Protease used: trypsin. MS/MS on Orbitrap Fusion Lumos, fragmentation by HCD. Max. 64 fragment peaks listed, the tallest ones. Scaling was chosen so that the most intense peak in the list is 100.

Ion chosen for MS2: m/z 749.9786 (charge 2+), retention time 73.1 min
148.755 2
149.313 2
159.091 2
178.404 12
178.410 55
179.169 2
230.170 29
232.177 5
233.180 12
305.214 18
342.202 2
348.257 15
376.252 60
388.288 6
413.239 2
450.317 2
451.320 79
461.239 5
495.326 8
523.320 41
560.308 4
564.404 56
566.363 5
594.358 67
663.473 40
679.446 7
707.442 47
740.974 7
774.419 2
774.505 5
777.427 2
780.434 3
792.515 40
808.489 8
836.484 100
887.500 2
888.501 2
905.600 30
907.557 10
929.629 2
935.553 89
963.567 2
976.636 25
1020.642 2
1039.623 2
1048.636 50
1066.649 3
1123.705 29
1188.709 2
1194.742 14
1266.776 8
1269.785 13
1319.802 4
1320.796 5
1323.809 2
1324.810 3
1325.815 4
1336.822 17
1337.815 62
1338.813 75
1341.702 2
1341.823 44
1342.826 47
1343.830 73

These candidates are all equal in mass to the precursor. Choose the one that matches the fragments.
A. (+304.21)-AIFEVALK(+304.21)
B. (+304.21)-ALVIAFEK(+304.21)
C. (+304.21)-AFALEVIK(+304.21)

Chosen: C ((+304.21)-AFALEVIK(+304.21)). Matched b and y fragment ions: 6 for A, 4 for B and 14 for C.

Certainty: 0.99
Peak annotations: 305.214 -> whole tag, 342.202 -> internal-LEV, 348.257 -> a1, 376.252 -> b1, 413.239 -> internal-ALEV, 451.320 -> y1, 461.239 -> internal-FALE, 495.326 -> a2, 523.320 -> b2, 564.404 -> y2, 566.363 -> a3, 594.358 -> b3, 663.473 -> y3, 679.446 -> a4, 707.442 -> b4, 740.974 -> precursor-H2O++, 774.505 -> y4-H2O, 792.515 -> y4, 808.489 -> a5, 836.484 -> b5, 905.600 -> y5, 907.557 -> a6, 935.553 -> b6, 976.636 -> y6, 1020.642 -> a7, 1048.636 -> b7, 1123.705 -> y7